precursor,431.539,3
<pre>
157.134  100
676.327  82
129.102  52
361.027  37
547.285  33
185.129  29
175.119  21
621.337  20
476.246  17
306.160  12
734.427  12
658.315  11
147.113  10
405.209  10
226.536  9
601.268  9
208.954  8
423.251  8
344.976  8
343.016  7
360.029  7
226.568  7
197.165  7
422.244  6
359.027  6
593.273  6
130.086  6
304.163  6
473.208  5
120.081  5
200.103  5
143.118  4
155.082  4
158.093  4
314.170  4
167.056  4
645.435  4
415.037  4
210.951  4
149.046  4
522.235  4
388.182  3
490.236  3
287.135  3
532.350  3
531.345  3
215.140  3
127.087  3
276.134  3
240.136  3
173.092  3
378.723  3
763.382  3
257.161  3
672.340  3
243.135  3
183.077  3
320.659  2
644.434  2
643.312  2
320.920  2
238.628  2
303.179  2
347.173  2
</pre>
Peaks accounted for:
mz,ion
175.12,y1
306.16,y2
601.27,b5
593.27,y5
473.21,b4
158.09,y1-NH3
522.24,y4
Peptide: SRNDQVATDMR
Posterior probability: 90%
Apparently also in the isolation window: AIEAATER (2+), giving b2 185.13, y2 304.16, b3 314.17, y3 405.21, y4 476.25, y5 547.29, y6 676.33

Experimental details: The sample comes from Fomitopsis pinicola. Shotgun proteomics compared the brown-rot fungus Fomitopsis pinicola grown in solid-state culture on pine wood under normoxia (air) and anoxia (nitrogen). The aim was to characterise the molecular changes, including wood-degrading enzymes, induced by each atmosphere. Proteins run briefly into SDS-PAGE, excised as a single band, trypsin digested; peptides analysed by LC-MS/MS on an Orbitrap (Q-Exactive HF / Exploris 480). enzyme=trypsin. Spectra from Orbitrap Exploris 480.